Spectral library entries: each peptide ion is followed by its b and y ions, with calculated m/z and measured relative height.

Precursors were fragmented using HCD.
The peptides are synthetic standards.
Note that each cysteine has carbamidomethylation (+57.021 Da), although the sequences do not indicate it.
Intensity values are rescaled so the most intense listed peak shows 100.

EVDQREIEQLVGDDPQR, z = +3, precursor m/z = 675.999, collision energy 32
	175.119  6 y1
	229.118  5 b2
	393.691  4 y7++
	400.230  78 y3
	435.719  1 b7++
	500.241  6 b8++
	515.257  21 y4
	564.270  18 b9++
	620.812  7 b10++
	628.305  2 b5
	630.284  11 y5
	687.306  100 y6
	757.348  5 b6
	777.897  1 y13++
	786.374  56 y7
	841.926  3 y14++
	870.432  10 b7
	899.458  30 y8
	999.474  17 b8
	1027.517  3 y9
	1127.533  24 b9
	1240.617  9 b10

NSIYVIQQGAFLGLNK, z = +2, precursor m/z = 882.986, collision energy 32
	147.113  8 y1
	202.082  35 b2
	261.156  25 y2
	315.166  100 b3
	374.240  8 y3
	431.261  48 y4
	478.230  37 b4
	544.345  28 y5
	577.298  18 b5
	690.382  4 b6
	691.414  25 y6
	762.451  9 y7
	818.441  2 b7
	819.472  43 y8
	946.499  1 b8
	947.531  22 y9
	1003.521  2 b9
	1075.589  27 y10
	1188.674  49 y11
	1287.742  25 y12
	1450.805  24 y13

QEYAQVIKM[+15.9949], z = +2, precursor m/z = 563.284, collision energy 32
	166.053  35 y1
	258.108  23 b2
	294.148  100 y2
	317.683  2 y5++
	407.232  39 y3
	421.172  9 b3
	480.761  2 b8++
	492.209  10 b4
	506.301  32 y4
	620.267  4 b5
	634.359  20 y5
	705.396  28 y6
	719.336  4 b6
	832.420  1 b7
	868.460  27 y7
	997.502  3 y8

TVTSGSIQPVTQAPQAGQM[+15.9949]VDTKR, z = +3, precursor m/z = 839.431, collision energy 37
	175.119  27 y1
	201.123  100 b2
	302.171  17 b3
	303.214  7 y2
	383.200  4 y6++
	389.203  2 b4
	404.262  57 y3
	446.225  12 b5
	447.229  2 y7++
	475.740  1 y8++
	511.258  7 y9++
	519.289  18 y4
	533.257  5 b6
	575.288  4 y10++
	618.357  11 y5
	623.814  40 y11++
	646.341  2 b7
	659.333  12 y12++
	723.362  3 y13++
	765.392  8 y6
	773.886  11 y14++
	774.399  9 b8
	823.420  2 y15++
	871.452  1 b9
	871.946  23 y16++
	893.451  4 y7
	935.976  2 y17++
	950.472  17 y8
	1021.510  15 y9
	1149.568  4 y10
	1158.584  2 y22++
	1246.621  67 y11
	1317.658  18 y12
	1445.717  7 y13
	1546.764  9 y14
	1645.833  2 y15
	1742.885  9 y16

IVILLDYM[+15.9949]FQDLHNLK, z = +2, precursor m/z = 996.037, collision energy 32
	147.113  3 y1
	213.160  100 b2
	260.197  3 y2
	326.244  91 b3
	374.240  16 y3
	439.328  31 b4
	511.299  23 y4
	552.412  3 b5
	581.290  2 y9++
	624.383  21 y5
	662.821  2 y10++
	667.439  3 b6
	720.335  5 y11++
	739.410  11 y6
	776.877  2 y12++
	833.419  8 y13++
	867.468  8 y7
	1014.537  19 y8
	1161.572  12 y9
	1324.635  16 y10
	1439.662  27 y11
	1552.746  20 y12
	1665.830  4 y13

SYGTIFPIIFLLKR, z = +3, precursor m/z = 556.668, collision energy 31
	175.119  7 y1
	251.103  30 b2
	303.214  3 y2
	308.124  7 b3
	338.729  3 y5++
	395.271  4 y6++
	409.172  4 b4
	416.298  7 y3
	451.813  2 y7++
	500.339  77 y8++
	529.382  9 y4
	573.874  60 y9++
	630.416  10 y10++
	676.450  27 y5
	680.939  5 y11++
	709.450  40 y12++
	789.535  22 y6
	902.619  9 y7
	999.671  100 y8
	1146.740  18 y9

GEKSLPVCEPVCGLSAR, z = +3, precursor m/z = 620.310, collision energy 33
	175.119  6 y1
	187.071  3 b2
	246.156  2 y2
	258.145  1 b5++
	306.671  16 b6++
	315.166  3 b3
	332.166  4 y6++
	333.188  9 y3
	356.205  2 b7++
	381.700  1 y7++
	402.198  3 b4
	430.226  30 y8++
	436.221  1 b8++
	446.272  5 y4
	500.742  1 b9++
	503.294  31 y5
	515.282  23 b5
	549.268  2 b10++
	612.335  4 b6
	663.324  76 y6
	672.824  2 y12++
	711.404  18 b7
	762.393  19 y7
	859.445  100 y8
	871.434  5 b8
	988.488  15 y9
	1000.477  9 b9
	1148.519  10 y10
	1196.598  1 b11

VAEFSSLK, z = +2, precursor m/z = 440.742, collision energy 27
	147.113  4 y1
	171.113  46 b2
	260.197  4 y2
	300.155  5 b3
	347.229  6 y3
	391.208  1 y7++
	434.261  13 y4
	581.329  32 y5
	710.372  100 y6
	781.409  97 y7

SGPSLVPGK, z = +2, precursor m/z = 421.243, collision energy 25
	145.061  5 b2
	147.113  2 y1
	204.134  3 y2
	242.114  2 b3
	301.187  38 y3
	329.146  1 b4
	349.216  100 y7++
	377.727  6 y8++
	400.255  9 y4
	442.230  3 b5
	513.340  5 y5
	541.298  3 b6
	600.372  10 y6
	697.424  6 y7

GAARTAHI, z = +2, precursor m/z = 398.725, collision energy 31
	129.066  8 b2
	132.102  10 y1
	264.648  2 b6++
	269.161  21 y2
	333.178  46 b7++
	334.696  2 y6++
	340.198  3 y3
	356.204  10 b4
	370.214  9 y7++
	441.246  3 y4
	457.252  17 b5
	528.289  100 b6
	597.347  2 y5
	665.348  53 b7
	668.384  13 y6

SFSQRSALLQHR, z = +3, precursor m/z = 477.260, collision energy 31
	175.119  7 y1
	235.108  7 b2
	277.164  3 y4++
	312.178  6 y2
	333.706  1 y5++
	440.236  14 y3
	553.320  14 y4
	554.820  7 y9++
	598.336  100 y10++
	666.405  5 y5
	671.871  10 y11++
	693.331  1 b6
	737.442  1 y6
	764.369  6 b7
	824.474  2 y7
	877.453  6 b8

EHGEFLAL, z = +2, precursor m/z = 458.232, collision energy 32
	132.102  100 y1
	203.139  45 y2
	267.109  29 b2
	324.130  17 b3
	453.173  27 b4
	600.241  75 b5
	713.325  56 b6
	784.362  22 b7

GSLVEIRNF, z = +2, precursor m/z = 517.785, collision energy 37
	145.061  3 b2
	166.086  3 y1
	258.145  10 b3
	280.129  3 y2
	357.213  2 b4
	436.230  13 y3
	549.314  58 y4
	678.357  100 y5
	755.441  2 b7
	777.425  67 y6
	890.509  8 y7